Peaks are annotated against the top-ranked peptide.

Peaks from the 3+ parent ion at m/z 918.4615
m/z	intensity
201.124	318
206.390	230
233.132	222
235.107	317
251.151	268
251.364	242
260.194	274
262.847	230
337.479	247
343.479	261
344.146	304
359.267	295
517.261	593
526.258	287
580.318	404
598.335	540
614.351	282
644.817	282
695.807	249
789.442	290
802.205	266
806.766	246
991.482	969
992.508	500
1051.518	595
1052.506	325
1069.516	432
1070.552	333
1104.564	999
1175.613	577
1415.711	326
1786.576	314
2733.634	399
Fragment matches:
1104.564  y10
991.482  y9
1051.518  b10-H2O
1175.613  y11
598.335  b5
1069.516  b10
580.318  b5-H2O
1415.711  b14
201.124  internal VT
235.107  internal AY
359.267  y3
789.442  y7
526.258  b10-H2O^2
260.194  y2
251.151  b2
Best candidate: HIVTFPADSTFAGAYAISDDSEVVLK (prob. 0.90)
Mods: none
Elemental formula: C125H189N29O41
Share of listed intensity explained: 56%
Backbone bonds with an ion: 10 of 25
Source protein: Phosphatidylserine decarboxylase (ASPBRDRAFT_49221, A0A1L9U396)
Residues: 176-201
Taxon: Aspergillus brasiliensis
Neutral mass: 2752.363 Da
Termini: one end was not made by the enzyme
Stretches of unproven order: H1-I2, V3-F5, P6-T10, F11-A14, S18-D19, D20-V23, L25-K26

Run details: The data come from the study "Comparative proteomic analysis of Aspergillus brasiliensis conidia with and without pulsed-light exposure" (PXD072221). This one is from Aspergillus brasiliensis CBS 101740. Sample conditions: strain: CBS 101740; material: conidia; treatment: pulsed light; dose: 1.24 J/cm2. The protease used was trypsin. MS instrument: Q Exactive HF.